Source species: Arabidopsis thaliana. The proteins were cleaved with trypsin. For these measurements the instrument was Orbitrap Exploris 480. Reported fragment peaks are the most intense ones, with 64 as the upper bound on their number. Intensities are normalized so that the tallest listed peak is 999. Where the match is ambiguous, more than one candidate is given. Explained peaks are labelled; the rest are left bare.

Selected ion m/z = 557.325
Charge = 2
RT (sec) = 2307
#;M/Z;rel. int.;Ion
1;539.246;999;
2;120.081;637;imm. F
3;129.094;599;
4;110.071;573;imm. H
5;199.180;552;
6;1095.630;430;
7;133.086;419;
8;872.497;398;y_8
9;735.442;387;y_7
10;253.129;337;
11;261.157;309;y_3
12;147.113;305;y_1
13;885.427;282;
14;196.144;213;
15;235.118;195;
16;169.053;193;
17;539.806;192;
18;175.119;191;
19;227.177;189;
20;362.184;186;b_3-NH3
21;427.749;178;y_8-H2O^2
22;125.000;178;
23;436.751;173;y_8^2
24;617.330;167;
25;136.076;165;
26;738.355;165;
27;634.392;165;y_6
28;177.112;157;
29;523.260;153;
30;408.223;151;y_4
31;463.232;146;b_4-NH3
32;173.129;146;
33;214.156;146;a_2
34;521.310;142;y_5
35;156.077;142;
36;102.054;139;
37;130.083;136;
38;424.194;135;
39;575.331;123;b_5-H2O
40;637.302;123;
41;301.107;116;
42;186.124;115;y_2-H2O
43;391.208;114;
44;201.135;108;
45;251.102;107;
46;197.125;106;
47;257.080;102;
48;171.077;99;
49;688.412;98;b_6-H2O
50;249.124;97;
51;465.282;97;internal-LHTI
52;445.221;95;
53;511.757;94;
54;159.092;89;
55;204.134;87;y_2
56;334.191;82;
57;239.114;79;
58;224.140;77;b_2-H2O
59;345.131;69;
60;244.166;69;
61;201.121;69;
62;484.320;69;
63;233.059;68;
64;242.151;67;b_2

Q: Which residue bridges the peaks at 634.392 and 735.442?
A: It works out to 101.050, which fits threonine (T) (residue mass 101.048).

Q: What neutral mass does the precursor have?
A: Taking the proton mass 1.00728 off the m/z and then multiplying by 2 gives 1112.635 Da.

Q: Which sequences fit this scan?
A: QLHTILFGGK
Estimated confidence: 0.99

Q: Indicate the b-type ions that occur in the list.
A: b2.

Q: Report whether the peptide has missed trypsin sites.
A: No missed cleavages.

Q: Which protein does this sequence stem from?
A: DEK domain-containing chromatin-associated protein 4 (DEK4, F4K4Y5), residues 385 to 394 (shared; other genes: 4).

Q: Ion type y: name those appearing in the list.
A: y1, y2, y3, y4, y5, y6, y7 and y8.